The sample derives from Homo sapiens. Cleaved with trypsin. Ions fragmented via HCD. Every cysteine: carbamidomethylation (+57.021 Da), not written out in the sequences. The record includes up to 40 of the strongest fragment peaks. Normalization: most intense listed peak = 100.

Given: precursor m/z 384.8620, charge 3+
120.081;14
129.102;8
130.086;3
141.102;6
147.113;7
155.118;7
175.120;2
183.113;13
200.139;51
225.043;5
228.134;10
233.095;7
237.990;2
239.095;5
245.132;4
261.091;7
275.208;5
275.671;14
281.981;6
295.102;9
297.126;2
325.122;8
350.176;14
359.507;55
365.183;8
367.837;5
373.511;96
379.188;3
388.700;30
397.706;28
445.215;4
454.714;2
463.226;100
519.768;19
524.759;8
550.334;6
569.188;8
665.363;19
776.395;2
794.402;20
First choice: NLMEDFQKK [very high, 99%]
Formula: C50H81N13O16S | Precursor mass error: -0.3 ppm | Matched intensity: 58% | From protein: Vacuolar protein sorting-associated protein 45 (VPS45, Q9NRW7) | Position in protein: 289-297 | Protein's organism: Homo sapiens
Peak labels:
  147.113 y1 +K
  275.208 y2 +K
  550.334 y4 +FQ
  275.671 y4++
  665.363 y5 +D
  794.402 y6 +E
  397.706 y6++
  463.226 y7++ +M
  519.768 y8++ +L
  228.134 b2 +NL
  129.102 y1-H2O
  130.086 y1-NH3
  776.395 y6-H2O
  388.700 y6-H2O++
  454.714 y7-NH3++
  200.139 a2
  379.188 parent-NH3+++
  233.095 int. ME-CO
  245.132 int. LM
  261.091 int. ME
  120.081 Imm-F